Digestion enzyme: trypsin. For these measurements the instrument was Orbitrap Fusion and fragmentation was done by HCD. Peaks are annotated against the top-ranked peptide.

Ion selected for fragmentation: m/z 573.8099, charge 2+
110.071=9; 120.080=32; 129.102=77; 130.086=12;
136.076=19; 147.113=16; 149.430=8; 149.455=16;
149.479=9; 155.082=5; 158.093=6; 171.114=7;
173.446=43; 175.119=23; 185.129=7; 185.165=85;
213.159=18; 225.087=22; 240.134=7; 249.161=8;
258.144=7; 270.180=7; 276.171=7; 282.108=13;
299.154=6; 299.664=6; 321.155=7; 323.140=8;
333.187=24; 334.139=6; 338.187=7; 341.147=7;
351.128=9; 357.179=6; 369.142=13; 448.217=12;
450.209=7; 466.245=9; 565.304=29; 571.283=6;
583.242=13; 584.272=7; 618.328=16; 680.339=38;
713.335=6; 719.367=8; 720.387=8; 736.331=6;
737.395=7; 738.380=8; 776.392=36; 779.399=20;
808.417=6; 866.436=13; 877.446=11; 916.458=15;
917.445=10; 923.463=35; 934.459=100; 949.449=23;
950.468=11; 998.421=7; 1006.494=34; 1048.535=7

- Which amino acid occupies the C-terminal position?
  R (arginine).

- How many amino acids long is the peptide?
  Peptide length = 12 residues.

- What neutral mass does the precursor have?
  The neutral mass is 1145.605 Da, from (m/z − 1.00728) × 2.

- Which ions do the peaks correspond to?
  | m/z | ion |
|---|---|
| 175.119 | y(1) +R |
| 333.187 | y(3) +SA |
| 448.217 | y(4) +D |
| 618.328 | y(6) +GL |
| 719.367 | y(7) +T |
| 776.392 | y(8) +G |
| 877.446 | y(9) +T |
| 934.459 | y(10) +G |
| 213.159 | b(2) +VI |
| 270.180 | b(3) +G |
| 158.093 | y(1)-NH3 |
| 916.458 | y(10)-H2O |
| 917.445 | y(10)-NH3 |
| 185.165 | a(2) |
| 565.304 | parent-NH3^2 |

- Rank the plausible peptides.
  VIGTGTGLDSAR
Est. probability: 99%
Not ruled out: none